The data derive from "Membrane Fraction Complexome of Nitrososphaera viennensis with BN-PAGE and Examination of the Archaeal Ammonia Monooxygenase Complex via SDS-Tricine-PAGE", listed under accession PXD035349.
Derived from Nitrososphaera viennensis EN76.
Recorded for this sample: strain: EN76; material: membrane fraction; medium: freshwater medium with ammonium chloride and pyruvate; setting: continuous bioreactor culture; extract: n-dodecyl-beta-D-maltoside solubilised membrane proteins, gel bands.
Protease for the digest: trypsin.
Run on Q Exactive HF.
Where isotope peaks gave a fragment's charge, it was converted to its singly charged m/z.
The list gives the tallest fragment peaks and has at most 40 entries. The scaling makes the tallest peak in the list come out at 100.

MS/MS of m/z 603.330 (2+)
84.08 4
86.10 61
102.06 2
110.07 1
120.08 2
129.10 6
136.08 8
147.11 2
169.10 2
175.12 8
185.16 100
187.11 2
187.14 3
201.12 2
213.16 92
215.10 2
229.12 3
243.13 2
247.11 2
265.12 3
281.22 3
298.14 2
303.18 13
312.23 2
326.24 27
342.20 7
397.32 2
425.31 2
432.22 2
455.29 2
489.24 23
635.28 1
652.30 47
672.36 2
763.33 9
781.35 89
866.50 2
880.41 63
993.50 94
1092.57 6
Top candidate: LVLVEYGEGAR - confident, 99%
PTMs: none
Formula: C54H88N14O17
Matched intensity: 94%
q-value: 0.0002
Protein match: Uncharacterized protein (NVIE_020230, A0A060HM78)
Species: Nitrososphaera viennensis
Measured neutral mass: 1204.645 Da
Residues whose order the peaks leave open: G9-A10
Fragment ions: 86.10 -> Imm-L/I, 102.06 -> Imm-E, 136.08 -> Imm-Y, 175.12 -> y1, 185.16 -> a2, 201.12 -> VE-CO internal, 213.16 -> b2, 229.12 -> VE internal, 303.18 -> y3, 312.23 -> VLV internal, 326.24 -> b3, 342.20 -> LVE internal, 397.32 -> a4, 425.31 -> b4, 432.22 -> y4, 489.24 -> y5, 635.28 -> y6-NH3, 652.30 -> y6, 763.33 -> y7-H2O, 781.35 -> y7, 880.41 -> y8, 993.50 -> y9, 1092.57 -> y10